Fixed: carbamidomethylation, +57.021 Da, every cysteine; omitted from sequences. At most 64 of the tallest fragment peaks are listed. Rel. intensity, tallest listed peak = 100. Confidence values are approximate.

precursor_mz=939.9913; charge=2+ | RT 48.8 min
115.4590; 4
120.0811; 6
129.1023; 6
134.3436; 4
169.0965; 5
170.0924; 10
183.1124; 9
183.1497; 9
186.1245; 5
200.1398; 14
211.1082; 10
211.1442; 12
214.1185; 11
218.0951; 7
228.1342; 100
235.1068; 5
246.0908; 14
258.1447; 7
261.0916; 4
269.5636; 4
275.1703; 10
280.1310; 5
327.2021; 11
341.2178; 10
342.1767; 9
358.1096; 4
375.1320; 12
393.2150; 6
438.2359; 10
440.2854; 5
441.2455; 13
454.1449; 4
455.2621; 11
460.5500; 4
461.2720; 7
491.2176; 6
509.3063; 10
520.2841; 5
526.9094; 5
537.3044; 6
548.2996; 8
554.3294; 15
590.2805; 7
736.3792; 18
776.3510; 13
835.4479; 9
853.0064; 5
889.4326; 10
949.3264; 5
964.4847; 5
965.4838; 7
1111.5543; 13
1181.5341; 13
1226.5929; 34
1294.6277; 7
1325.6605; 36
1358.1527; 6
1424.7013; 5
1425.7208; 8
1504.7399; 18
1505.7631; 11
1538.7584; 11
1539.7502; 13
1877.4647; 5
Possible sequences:
1. LNLNVVDFEVSTSSVQK [0.99]
Mods: none
Molecular formula: C82H135N21O29
Mass error: -2.9 ppm
Explained intensity: 62%
Cleavages seen: 13 of 16
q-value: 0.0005
Observed mass: 1877.968 Da
Marked peaks:
  275.1703 y2
  461.2720 y4
  548.2996 y5
  736.3792 y7
  835.4479 y8
  964.4847 y9
  1111.5543 y10
  1226.5929 y11
  1325.6605 y12
  1424.7013 y13
  1538.7584 y14
  228.1342 b2
  341.2178 b3
  455.2621 b4
  554.3294 b5
  1505.7631 b14
  129.1023 y1-H2O
  258.1447 y2-NH3
  211.1082 b2-NH3
  438.2359 b4-NH3
  537.3044 b5-NH3
  200.1398 a2
  186.1245 internal NV-CO
  214.1185 internal NV
  327.2021 internal LNV
  342.1767 internal NLN
  441.2455 internal NLNV
  120.0811 F immonium
  1539.7502 y14 13C

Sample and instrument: Peptides were generated by digestion with trypsin. Spectra from Q Exactive HF, fragmentation method HCD.